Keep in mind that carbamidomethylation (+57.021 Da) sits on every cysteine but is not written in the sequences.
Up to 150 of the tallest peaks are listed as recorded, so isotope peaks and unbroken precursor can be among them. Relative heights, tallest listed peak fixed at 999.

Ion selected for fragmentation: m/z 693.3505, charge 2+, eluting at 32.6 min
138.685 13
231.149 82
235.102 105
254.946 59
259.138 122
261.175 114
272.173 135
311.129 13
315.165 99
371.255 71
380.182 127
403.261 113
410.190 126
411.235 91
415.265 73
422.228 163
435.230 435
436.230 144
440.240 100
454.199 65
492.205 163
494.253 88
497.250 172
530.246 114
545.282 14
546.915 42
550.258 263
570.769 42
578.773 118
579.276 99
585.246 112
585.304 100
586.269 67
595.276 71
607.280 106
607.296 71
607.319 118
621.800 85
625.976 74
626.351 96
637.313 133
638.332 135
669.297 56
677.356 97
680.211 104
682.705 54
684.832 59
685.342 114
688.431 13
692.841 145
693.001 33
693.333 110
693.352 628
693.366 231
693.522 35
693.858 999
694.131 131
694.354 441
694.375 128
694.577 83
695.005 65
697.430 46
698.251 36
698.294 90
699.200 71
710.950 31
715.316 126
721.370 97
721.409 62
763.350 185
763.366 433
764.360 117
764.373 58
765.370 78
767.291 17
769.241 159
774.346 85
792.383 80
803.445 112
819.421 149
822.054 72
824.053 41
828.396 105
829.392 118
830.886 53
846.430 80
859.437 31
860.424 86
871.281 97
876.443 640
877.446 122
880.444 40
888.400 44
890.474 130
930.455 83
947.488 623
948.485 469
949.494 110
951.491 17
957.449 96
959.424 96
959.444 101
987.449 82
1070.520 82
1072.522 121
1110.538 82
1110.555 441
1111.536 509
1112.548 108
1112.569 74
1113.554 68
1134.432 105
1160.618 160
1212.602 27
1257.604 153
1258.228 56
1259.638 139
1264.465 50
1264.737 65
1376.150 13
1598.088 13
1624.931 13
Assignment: KFYALNVDYPR - 90%
Molecular formula: C66H96N16O17
Theoretical neutral mass: 1384.7139 Da
Error: -19.8 ppm
Bonds covered: 8 of 10
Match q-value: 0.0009
Precursor neutral mass: 1384.686 Da
Peaks accounted for: 272.173 = y2, 435.230 = y3, 550.258 = y4, 763.366 = y6, 876.443 = y7, 947.488 = y8, 1110.555 = y9, 1257.604 = y10, 951.491 = b8, 859.437 = y7-NH3, 930.455 = y8-NH3, 259.138 = b2-NH3, 819.421 = b7-NH3, 411.235 = a3, 684.832 = p-NH3++, 492.205 = internal-NVDY, 436.230 = y3 13C, 764.373 = y6 13C, 877.446 = y7 13C, 948.485 = y8 13C, 949.494 = y8 13C2

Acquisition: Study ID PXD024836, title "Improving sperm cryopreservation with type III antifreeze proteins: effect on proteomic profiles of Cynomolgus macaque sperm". Proteins were cut into peptides with trypsin. For these measurements the instrument was timsTOF Pro.